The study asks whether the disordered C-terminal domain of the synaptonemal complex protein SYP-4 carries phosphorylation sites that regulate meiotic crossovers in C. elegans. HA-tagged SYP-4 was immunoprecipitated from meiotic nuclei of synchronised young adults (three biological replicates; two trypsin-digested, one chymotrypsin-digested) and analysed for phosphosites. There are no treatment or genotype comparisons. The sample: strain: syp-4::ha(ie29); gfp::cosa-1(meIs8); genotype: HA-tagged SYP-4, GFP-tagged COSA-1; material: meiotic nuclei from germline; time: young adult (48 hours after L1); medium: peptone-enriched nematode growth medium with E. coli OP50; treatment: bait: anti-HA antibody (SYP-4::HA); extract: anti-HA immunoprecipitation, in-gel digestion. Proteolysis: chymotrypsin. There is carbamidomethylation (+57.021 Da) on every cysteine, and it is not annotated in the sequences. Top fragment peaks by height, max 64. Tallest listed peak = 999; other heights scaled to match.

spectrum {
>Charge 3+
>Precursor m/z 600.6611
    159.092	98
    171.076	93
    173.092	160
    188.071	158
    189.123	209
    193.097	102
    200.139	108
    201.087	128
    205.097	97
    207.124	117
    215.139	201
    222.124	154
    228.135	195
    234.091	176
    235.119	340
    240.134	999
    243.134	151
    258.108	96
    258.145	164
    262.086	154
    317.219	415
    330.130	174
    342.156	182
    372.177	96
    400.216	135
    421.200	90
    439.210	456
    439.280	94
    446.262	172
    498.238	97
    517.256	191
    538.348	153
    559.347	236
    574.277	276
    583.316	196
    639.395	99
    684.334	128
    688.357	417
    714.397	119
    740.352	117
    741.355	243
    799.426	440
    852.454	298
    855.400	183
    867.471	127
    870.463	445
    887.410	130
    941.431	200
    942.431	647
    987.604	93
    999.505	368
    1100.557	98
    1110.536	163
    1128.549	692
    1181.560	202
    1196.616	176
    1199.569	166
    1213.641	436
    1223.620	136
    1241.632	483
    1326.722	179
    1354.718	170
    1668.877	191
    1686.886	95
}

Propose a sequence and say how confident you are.
CTVRGPKAEEILEKGL - firm

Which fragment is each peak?
ion	m/z
y2+	189.123
y3+	317.219
y4+	446.262
y5+	559.347
b2+	262.086
b4+	517.256
b5+	574.277
b7+	799.426
b7++	400.216
b8+	870.463
b9+	999.505
b10+	1128.549
b11+	1241.632
b12+	1354.718
b15+	1668.877
b8-H2O+	852.454
b10-H2O+	1110.536
b11-H2O+	1223.620
a2+	234.091
a10+	1100.557
a11+	1213.641
a12+	1326.722
internal-AEE	330.130
internal-EEI	372.177
internal-RGPK	439.280

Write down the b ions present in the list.
b2, b4, b5, b7, b8, b9, b10, b11, b12 and b15.